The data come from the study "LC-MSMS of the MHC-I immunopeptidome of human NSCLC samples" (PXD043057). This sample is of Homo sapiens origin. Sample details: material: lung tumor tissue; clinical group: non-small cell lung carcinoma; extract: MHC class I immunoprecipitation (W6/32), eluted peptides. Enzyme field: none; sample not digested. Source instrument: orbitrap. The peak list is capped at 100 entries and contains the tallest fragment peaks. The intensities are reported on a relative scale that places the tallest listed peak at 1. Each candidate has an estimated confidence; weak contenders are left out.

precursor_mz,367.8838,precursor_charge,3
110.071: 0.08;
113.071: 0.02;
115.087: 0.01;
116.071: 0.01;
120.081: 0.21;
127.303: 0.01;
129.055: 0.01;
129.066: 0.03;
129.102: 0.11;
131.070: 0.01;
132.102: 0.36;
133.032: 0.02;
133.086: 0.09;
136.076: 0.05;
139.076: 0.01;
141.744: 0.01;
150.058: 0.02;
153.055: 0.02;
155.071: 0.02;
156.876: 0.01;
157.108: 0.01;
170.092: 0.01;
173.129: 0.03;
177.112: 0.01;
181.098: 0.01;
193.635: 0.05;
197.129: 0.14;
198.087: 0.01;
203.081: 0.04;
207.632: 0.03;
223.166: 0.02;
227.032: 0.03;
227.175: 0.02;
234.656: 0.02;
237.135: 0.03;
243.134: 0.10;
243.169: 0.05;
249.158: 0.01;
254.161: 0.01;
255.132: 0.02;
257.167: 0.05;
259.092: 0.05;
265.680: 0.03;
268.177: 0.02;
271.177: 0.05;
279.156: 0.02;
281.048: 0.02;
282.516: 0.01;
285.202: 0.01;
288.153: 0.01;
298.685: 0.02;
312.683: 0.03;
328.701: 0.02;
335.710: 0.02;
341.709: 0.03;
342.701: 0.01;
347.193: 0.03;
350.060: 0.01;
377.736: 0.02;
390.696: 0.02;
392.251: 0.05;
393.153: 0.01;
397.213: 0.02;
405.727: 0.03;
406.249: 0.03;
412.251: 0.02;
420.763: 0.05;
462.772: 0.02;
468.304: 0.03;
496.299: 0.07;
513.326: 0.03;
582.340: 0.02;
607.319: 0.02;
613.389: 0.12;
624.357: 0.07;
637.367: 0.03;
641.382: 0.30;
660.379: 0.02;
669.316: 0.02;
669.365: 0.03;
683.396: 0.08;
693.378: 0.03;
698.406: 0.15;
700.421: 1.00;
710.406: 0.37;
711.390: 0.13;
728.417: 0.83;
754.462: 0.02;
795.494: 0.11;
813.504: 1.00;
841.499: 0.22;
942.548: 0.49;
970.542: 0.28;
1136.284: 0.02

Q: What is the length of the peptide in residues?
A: 9 residues long.

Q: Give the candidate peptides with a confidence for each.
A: RRTVQSLEI
ID confidence: 0.99
Alternatives: none close

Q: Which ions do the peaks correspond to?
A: 813.504 (a7) | 700.421 (a6) | 728.417 (b6) | 942.548 (a8) | 710.406 (b6-H2O) | 132.102 (y1) | 641.382 (b5) | 970.542 (b8) | 841.499 (b7) | 711.390 (b6-NH3) | 613.389 (a5) | 243.134 (y2-H2O) | 496.299 (b4-NH3) | 624.357 (b5-NH3) | 257.167 (b4²⁺) | 312.683 (b5-NH3²⁺) | 513.326 (b4) | 207.632 (b3²⁺) | 412.251 (b7-H2O²⁺) | 157.108 (b2²⁺)

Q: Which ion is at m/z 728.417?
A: That's b6 at m/z 728.417, in other words the first 6 residues (RRTVQS), charge 1+.

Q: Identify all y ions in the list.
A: y1.

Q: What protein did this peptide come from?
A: Keratin, type I cytoskeletal 18 (KRT18, P05783), residues 300 to 308.

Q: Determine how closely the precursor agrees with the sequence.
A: Against the calculated m/z of 367.8840, the error is -0.6 ppm.